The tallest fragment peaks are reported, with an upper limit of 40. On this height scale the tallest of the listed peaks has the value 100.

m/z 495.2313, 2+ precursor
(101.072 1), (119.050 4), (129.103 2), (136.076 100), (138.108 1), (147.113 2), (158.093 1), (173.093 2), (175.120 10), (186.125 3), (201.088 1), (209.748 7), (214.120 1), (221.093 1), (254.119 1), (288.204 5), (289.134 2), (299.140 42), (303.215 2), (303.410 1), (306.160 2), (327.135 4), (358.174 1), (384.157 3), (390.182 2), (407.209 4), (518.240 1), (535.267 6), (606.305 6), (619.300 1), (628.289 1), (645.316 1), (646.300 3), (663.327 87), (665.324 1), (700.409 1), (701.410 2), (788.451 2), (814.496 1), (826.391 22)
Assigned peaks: 175.120 -> y(1) +R; 306.160 -> y(2) +M; 407.209 -> y(3) +T; 535.267 -> y(4) +Q; 606.305 -> y(5) +A; 663.327 -> y(6) +G; 826.391 -> y(7) +Y; 327.135 -> b(2) +YY; 384.157 -> b(3) +G; 158.093 -> y(1)-NH3; 289.134 -> y(2)-NH3; 390.182 -> y(3)-NH3; 518.240 -> y(4)-NH3; 645.316 -> y(6)-H2O; 646.300 -> y(6)-NH3; 299.140 -> a(2); 221.093 -> int YG; 358.174 -> int GAQT; 101.072 -> imm(Q); 136.076 -> imm(Y)
First choice: YYGAQTMR (0.99)
Precursor error: +4.4 ppm; Matched intensity: 88%; Cleavages seen: 7 of 7; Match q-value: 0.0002; Observed mass: 988.448 Da; Order taken from the database: none

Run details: The biological material was derived from Drosophila melanogaster. Digestion protease: trypsin. The fragments were produced by HCD.